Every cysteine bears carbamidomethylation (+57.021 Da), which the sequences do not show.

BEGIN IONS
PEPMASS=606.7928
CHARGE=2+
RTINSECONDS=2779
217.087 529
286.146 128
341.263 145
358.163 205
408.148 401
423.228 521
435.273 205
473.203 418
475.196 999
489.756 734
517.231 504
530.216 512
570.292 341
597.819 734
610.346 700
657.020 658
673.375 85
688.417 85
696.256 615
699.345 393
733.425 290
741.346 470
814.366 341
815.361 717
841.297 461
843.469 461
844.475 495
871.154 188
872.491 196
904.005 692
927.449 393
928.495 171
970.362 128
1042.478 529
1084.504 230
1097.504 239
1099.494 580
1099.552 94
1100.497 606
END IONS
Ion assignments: 423.23 is y3, 570.29 is y4, 699.35 is y5, 814.37 is y6, 927.45 is y7, 1042.48 is y8, 1099.49 is y9, 1100.50 is y9 isotope
Rank 1: IGDLDEFEFK
Confidence: 99%
Lower-ranked matches: none in contention
Modified residues: none
Monoisotopic mass: 1211.5710 Da
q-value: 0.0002
Neutral mass: 1211.571 Da

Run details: Species: Arabidopsis thaliana. Experimental condition: material: seedlings; time: 10 days; extract: anti-GFP immunoprecipitation. Digestion was done with trypsin. Fragmentation by CID; spectra measured on timsTOF Pro.